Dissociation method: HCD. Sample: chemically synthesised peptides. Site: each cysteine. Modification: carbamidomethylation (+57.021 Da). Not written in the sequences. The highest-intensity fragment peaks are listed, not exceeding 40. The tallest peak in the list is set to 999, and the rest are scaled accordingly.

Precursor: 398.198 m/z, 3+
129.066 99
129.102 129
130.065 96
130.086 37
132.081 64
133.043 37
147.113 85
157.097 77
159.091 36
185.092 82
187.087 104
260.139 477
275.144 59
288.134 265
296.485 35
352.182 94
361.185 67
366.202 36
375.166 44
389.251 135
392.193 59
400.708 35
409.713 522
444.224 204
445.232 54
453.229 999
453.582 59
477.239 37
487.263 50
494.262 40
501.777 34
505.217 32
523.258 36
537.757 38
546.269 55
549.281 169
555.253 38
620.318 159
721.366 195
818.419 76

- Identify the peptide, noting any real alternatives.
  1. TWSPTACGGKK, 0.99

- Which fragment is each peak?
  147.113	y1
389.251	y4
549.281	y5
275.144	y5++
620.318	y6
721.366	y7
361.185	y7++
818.419	y8
409.713	y8++
453.229	y9++
546.269	y10++
288.134	b2
375.166	b3
129.102	y1-H2O
130.086	y1-NH3
352.182	y7-H2O++
400.708	y8-H2O++
444.224	y9-H2O++
537.757	y10-NH3++
555.253	b5-H2O
260.139	a2
392.193	precursor-H2O+++
157.097	internal SP-CO
185.092	internal SP
133.043	immonium C(cam)
159.091	immonium W

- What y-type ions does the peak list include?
  y1, y4, y5, y6, y7, y8, y9 and y10.

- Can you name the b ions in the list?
  b2 and b3.

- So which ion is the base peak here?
  Assignment for m/z 453.229: y9++, i.e. the last 9 residues (SPTACGGKK), charge 2+.